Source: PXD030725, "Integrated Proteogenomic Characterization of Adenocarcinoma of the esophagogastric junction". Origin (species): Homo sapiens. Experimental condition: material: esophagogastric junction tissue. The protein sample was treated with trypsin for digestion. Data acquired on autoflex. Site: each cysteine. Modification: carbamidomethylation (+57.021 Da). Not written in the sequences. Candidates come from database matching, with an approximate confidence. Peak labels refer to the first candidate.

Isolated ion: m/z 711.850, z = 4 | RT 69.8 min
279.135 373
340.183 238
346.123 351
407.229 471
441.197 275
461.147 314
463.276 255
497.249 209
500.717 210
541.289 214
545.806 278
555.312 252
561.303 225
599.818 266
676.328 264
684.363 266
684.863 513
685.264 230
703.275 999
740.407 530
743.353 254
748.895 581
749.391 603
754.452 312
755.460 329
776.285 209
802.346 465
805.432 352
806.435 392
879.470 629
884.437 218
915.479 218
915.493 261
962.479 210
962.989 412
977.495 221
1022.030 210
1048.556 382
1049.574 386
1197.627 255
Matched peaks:
279.135  y2
346.123  int ESE
407.229  y3
441.197  b4-H2O
684.363  y12 2+
685.264  b6-H2O
703.275  b6
740.407  y6
748.895  y13 2+
749.391  y13 2+ isotope
802.346  b7
805.432  y14 2+
1022.030  y18 2+
1197.627  y10
Peptide call: LESEEDVSQAFLEAVAEEKPHVKPY (90%)
Chemical formula: C127H194N30O44; Calculated mass: 2843.3865 Da; Share of listed intensity explained: 44%; Backbone bonds with an ion: 9 of 24; Source protein: Myosin light chain kinase, smooth muscle (MYLK, Q15746); Location: 1786-1810; Taxon: Homo sapiens; Precursor neutral mass: 2843.371 Da; Peptide ends: one end was not made by the enzyme